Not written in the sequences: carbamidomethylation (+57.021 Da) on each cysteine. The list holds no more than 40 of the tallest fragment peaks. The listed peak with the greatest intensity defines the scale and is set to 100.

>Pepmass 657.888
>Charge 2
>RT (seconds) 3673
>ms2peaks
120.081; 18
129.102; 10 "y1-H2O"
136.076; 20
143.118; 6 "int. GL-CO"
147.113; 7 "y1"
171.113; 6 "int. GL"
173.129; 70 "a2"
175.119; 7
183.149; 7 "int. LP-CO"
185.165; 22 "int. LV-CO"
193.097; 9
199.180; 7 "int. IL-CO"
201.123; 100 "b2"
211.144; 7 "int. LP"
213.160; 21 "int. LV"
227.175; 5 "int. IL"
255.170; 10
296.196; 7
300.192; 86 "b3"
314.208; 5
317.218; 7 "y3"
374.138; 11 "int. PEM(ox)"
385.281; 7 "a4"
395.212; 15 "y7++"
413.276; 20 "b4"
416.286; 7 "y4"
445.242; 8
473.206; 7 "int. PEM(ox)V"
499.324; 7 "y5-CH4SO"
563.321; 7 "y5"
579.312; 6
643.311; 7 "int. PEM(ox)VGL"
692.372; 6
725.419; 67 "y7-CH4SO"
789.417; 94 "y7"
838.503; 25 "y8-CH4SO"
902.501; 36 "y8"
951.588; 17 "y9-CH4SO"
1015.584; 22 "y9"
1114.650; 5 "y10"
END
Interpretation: SLVILPEM(ox)VGLK
Probability: 0.99
Chemical formula: C60H107N13O17S
Observed mass: 1313.761 Da
Stretches of unproven order: S1-L2, P6-E7, G10-L11

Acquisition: Conditions of this sample: organism: Metallosphaera javensis and Candidatus Micrarchaeota ARM-1; material: whole cells; treatment: co-culture with symbiont ARM-1. Digested with trypsin. Instrument and fragmentation method: Orbitrap Exploris 480, HCD.